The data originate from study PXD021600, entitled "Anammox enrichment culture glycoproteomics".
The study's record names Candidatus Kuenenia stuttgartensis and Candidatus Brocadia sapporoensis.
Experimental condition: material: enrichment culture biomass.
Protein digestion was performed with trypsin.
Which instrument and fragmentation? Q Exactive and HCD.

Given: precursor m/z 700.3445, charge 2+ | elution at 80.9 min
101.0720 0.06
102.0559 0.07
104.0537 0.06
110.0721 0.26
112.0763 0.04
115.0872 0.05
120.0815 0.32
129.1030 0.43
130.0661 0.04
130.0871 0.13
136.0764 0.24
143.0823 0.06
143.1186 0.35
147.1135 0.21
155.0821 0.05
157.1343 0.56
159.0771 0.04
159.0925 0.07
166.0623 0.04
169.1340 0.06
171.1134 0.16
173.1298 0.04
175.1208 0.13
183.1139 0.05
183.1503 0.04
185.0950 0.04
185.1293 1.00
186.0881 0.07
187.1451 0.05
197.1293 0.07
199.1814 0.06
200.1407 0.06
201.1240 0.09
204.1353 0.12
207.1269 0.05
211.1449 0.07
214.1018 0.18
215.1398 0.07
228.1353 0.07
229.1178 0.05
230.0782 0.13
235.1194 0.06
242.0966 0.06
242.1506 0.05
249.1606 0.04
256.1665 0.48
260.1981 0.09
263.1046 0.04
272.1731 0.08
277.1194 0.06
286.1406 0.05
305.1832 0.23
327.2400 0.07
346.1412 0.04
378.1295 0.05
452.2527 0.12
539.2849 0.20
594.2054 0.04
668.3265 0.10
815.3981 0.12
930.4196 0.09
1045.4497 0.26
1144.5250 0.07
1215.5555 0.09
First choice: LAAVDDFESFTGK 99%
Modified residues: none | Formula: C63H94N14O22 | Precursor error: +5.5 ppm | Intensity explained: 67% | From protein: Strongly similar to copper-transporting ATPase (copA, Q1Q601) | Protein positions: 515-527 | Organism: Kuenenia stuttgartiensis | Neutral mass: 1398.674 Da
Peak labels: immonium E = 102.0559, AA-CO internal = 115.0872, immonium F = 120.0815, y1-H2O = 129.1030, y1-NH3 = 130.0871, AA internal = 143.0823, AV-CO internal = 143.1186, y1 = 147.1135, a2 = 157.1343, TG internal = 159.0771, AV internal = 171.1134, b2 = 185.1293, y2 = 204.1353, AAV internal = 242.1506, b3 = 256.1665, DF internal = 263.1046, FE internal = 277.1194, AVD internal = 286.1406, y3 = 305.1832, DDF internal = 378.1295, y4 = 452.2527, y5 = 539.2849, y6 = 668.3265, y7 = 815.3981, y8 = 930.4196, y9 = 1045.4497, y10 = 1144.5250, y11 = 1215.5555